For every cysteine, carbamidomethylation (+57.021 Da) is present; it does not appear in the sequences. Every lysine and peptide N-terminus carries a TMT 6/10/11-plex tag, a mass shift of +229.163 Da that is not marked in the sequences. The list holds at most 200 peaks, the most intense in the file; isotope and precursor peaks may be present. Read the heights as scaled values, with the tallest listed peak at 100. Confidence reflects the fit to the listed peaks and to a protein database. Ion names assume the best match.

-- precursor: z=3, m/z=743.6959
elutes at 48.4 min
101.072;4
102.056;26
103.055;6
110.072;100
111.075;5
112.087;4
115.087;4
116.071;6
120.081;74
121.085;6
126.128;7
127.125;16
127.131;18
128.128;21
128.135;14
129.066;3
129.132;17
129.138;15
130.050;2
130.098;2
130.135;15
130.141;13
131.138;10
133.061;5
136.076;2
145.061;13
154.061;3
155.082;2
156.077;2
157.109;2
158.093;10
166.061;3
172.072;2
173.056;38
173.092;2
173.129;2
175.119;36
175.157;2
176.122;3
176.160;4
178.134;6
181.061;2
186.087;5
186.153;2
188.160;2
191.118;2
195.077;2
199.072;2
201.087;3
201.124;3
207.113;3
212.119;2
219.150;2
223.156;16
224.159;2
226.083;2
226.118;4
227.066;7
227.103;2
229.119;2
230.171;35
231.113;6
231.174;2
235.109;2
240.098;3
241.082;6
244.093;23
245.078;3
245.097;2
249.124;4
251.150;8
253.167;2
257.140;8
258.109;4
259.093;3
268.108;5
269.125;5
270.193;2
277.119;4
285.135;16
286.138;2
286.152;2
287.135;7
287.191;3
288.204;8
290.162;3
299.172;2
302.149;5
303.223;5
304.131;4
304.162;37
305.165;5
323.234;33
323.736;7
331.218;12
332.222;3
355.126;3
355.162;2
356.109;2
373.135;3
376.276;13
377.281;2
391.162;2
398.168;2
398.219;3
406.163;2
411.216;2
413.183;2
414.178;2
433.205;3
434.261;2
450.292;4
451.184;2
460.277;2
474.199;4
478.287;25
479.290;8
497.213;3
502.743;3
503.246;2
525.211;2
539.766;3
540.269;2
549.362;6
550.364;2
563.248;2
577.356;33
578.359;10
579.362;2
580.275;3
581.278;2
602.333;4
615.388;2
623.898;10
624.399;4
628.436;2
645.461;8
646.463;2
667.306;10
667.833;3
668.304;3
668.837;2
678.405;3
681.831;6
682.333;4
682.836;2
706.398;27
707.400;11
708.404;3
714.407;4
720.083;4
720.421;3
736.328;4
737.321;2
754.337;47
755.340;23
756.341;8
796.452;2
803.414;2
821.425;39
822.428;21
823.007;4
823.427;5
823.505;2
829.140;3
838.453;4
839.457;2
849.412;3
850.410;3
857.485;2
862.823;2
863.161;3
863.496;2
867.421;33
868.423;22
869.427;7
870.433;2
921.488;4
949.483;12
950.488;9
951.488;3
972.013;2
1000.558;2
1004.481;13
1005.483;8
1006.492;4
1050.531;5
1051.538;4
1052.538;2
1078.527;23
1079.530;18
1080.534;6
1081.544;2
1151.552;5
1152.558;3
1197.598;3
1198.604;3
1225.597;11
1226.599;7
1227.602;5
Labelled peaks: y1 +R = 175.119; y2 +E = 304.162; y3 +E = 433.205; y4 +F = 580.275; y5 +S = 667.306; y6 +S = 754.337; y7 +I = 867.421; y8 +H = 1004.481; y8++ = 502.743; y9 +F = 1151.552; b1 +T = 331.218; b2 +F = 478.287; b3 +V = 577.356; b4 +E = 706.398; b5 +D = 821.425; b6 +Q = 949.483; b7 +E = 1078.527; b8 +F = 1225.597; b9++ +H = 681.831; y1-H2O = 157.109; y1-NH3 = 158.093; y2-H2O = 286.152; y2-NH3 = 287.135; y4-NH3 = 563.248; y6-H2O = 736.328; y7-H2O = 849.412; b2-H2O = 460.277; b5-H2O = 803.414; a1 = 303.223; a2 = 450.292; a3 = 549.362; a4 = 678.405; a6 = 921.488; a7 = 1050.531; a8 = 1197.598; int. IS-CO = 173.129; int. IS = 201.124; int. SF-CO = 207.113; int. HI-CO = 223.156; int. ED-H2O = 227.066; int. VE = 229.119; int. SF = 235.109; int. QE-H2O = 240.098; int. EE-H2O = 241.082; int. DQ = 244.093; int. ED = 245.078; int. EF-CO = 249.124; int. HI = 251.150; int. FH-CO = 257.140; int. QE = 258.109; int. EE = 259.093; int. EF = 277.119; int. FH = 285.135; int. EDQ-H2O = 355.126; int. EDQ = 373.135; int. FHI = 398.219; int. FEE = 406.163; int. EFH = 414.178; int. SSFE = 451.184; immonium Q = 101.072; immonium E = 102.056; immonium H = 110.072; immonium R-NH3 = 112.087; immonium F = 120.081; whole tag = 230.171; reporter ion = 126.128; reporter ion = 127.125; reporter ion = 127.131; reporter ion = 128.128; reporter ion = 128.135; reporter ion = 129.132; reporter ion = 129.138; reporter ion = 130.135; reporter ion = 130.141; reporter ion = 131.138; immonium H isotope = 111.075; immonium F isotope = 121.085; y1 isotope = 176.122; int. HI-CO isotope = 224.159; whole tag isotope = 231.174; int. DQ isotope = 245.097; int. FH isotope = 286.138; y2 isotope = 305.165; b1 isotope = 332.222; b2 isotope = 479.290; y8++ isotope = 503.246; a3 isotope = 550.364; b3 isotope = 578.359; b3 2nd isotope = 579.362; y4 isotope = 581.278; y5 isotope = 668.304; b9++ isotope = 682.333; b9++ 2nd isotope = 682.836; b4 isotope = 707.400; b4 2nd isotope = 708.404; y6 isotope = 755.340; y6 2nd isotope = 756.341; b5 isotope = 822.428; b5 2nd isotope = 823.427; y7-H2O isotope = 850.410; y7 isotope = 868.423; y7 2nd isotope = 869.427; y7 3rd isotope = 870.433; b6 isotope = 950.488; b6 2nd isotope = 951.488; y8 isotope = 1005.483; y8 2nd isotope = 1006.492; a7 isotope = 1051.538; a7 2nd isotope = 1052.538; b7 isotope = 1079.530; b7 2nd isotope = 1080.534; b7 3rd isotope = 1081.544; y9 isotope = 1152.558; a8 isotope = 1198.604; b8 isotope = 1226.599; b8 2nd isotope = 1227.602
Putative peptide: TFVEDQEFHISSFEER
Match confidence: very high, 99%
Other candidates: none found
PTMs: only the fixed ones; Molecular formula: C97[13C]4H146N23[15N]O33; Calculated mass: 2228.0589 Da; Error: +3.1 ppm; Intensity explained: 78%; Bond coverage: 15 of 15; Protein match: Titin (Ttn, A2ASS6); Position in protein: 1240-1255; Stretches of unproven order: none

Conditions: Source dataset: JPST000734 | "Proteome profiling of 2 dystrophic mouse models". Organism(s): Mus musculus. The sample: strain: C57BL/6 background; material: tibialis anterior muscle; health: mixed: healthy and Duchenne muscular dystrophy models; time: 16 weeks of age; multiplexed genotypes: wild type, mdx, mdx52 (3 mice each); fraction: IEF fraction 29. Proteins were cut into peptides with trypsin. Peptides were fragmented with HCD and the spectra were recorded on Q Exactive.